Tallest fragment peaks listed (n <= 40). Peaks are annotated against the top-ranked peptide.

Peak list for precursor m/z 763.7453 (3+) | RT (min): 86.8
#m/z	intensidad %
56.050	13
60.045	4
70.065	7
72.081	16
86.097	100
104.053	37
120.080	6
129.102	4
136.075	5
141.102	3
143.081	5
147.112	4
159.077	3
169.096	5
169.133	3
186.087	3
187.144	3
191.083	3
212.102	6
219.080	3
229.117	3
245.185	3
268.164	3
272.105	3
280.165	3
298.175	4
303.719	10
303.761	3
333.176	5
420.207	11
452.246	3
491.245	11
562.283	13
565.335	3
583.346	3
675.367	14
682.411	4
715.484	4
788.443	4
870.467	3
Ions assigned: 147.112 y_1 +K | 333.176 y_3 +GE | 420.207 y_4 +S | 491.245 y_5 +A | 562.283 y_6 +A | 675.367 y_7 +I | 788.443 y_8 +I | 169.096 b_2 +AP | 268.164 b_3 +V | 583.346 b_6 +TTI | 682.411 b_7 +V | 870.467 b_9 +MG | 129.102 y_1-H2O | 452.246 b_5-H2O | 565.335 b_6-H2O | 141.102 a_2 | 143.081 internal AA | 159.077 internal AS | 191.083 internal SM-CO | 219.080 internal SM | 280.165 internal PVT-H2O | 298.175 internal PVT | 60.045 imm. S | 70.065 imm. P | 72.081 imm. V | 86.097 imm. L/I | 104.053 imm. M
Suggested sequence: APVTTIVMGLAASMGTIIAASGEK
Confidence: 0.99
Other possibilities: none
Monoisotopic mass: 2288.2120 Da | Intensity explained: 81% | Protein match: ATP-dependent Clp protease proteolytic subunit (clpP, A0A3F3HBV8) | Location: 84-107 | Observed mass: 2288.214 Da | Order not shown by the fragments: A1-P2, T4-I6, M8-G9, L10-T16, G22-E23

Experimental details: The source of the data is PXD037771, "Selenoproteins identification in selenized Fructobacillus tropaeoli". Organism of origin: Fructobacillus tropaeoli. Experimental condition: strain: CRL 2034; material: cell-free extract; medium: MRSf; time: 24 h growth; extract: size-exclusion chromatography selenium peak fraction, trypsin digest. Enzyme used for proteolysis: trypsin. The instrument was Q Exactive HF, and the fragmentation method was HCD.